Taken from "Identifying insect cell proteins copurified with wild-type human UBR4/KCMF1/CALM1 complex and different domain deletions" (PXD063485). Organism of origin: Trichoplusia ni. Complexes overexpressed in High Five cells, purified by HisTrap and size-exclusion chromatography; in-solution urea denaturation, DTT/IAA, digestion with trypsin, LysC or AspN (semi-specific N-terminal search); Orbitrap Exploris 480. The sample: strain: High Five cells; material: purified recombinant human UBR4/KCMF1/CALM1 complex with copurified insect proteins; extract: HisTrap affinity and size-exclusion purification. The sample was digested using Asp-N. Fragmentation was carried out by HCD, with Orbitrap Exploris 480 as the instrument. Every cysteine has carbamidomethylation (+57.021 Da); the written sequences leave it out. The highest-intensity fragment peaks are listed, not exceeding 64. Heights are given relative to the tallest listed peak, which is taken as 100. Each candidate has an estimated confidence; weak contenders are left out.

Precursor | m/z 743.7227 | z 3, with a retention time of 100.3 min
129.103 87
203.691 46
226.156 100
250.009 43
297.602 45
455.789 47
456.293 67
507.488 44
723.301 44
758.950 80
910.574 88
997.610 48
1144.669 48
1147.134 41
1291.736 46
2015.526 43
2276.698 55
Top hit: DGEQDPAPKFFSPNVQVLLK (prob. 90%)
Calculated mass: 2228.1477 Da
Error: -0.7 ppm
Explained intensity: 46%
Cleavages seen: 5 of 19
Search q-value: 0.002
Protein: 28S ribosomal protein S22, mitochondrial (LOC113491756, A0A7E5V8U9)
Position in protein: 38-57
Species: Trichoplusia ni
Precursor neutral mass: 2228.146 Da
Residues the ladder does not order: D1-A7, P8-K9, P13-K20
Fragment ions: 910.574 y8, 455.789 y8^2, 997.610 y9, 1144.669 y10, 1291.736 y11, 758.950 y13^2, 129.103 y1-H2O